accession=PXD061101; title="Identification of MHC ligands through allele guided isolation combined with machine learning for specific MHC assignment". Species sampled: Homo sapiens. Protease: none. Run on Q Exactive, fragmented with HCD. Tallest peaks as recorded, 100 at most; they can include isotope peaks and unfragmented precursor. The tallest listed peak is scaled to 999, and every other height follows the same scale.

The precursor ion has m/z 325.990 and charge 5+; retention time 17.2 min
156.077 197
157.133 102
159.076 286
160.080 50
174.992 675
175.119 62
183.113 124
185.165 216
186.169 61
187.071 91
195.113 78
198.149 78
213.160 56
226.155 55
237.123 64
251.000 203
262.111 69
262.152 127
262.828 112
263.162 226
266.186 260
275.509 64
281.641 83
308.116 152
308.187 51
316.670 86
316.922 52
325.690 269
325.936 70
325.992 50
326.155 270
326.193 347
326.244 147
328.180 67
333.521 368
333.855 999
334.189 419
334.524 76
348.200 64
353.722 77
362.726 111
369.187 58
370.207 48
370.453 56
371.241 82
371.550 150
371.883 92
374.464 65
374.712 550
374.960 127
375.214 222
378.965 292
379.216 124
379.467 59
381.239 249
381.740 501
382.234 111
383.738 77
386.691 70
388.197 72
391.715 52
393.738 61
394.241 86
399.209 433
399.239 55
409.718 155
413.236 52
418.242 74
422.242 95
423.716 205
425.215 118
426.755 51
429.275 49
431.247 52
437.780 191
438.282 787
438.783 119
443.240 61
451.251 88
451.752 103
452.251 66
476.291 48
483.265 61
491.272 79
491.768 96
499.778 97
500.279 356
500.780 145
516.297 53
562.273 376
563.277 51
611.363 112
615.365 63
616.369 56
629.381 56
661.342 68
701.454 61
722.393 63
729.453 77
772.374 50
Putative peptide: IQRTPKIQVYSRH (confidence 90%)
Mods: none | Calculated monoisotopic mass: 1624.9162 Da | Share of listed intensity explained: 10% | From protein: Beta-2-microglobulin (B2M, P61769) | Protein positions: 21-33 | Measured neutral mass: 1624.914 Da
Fragment assignments: 156.077 y1, 281.641 y4^2, 325.992 precursor^5, 353.722 b6-H2O^2, 362.726 b6^2, 386.691 y6-NH3^2, 399.209 y3, 562.273 y4, 563.277 y4 iso1, 661.342 y5, 772.374 y6-NH3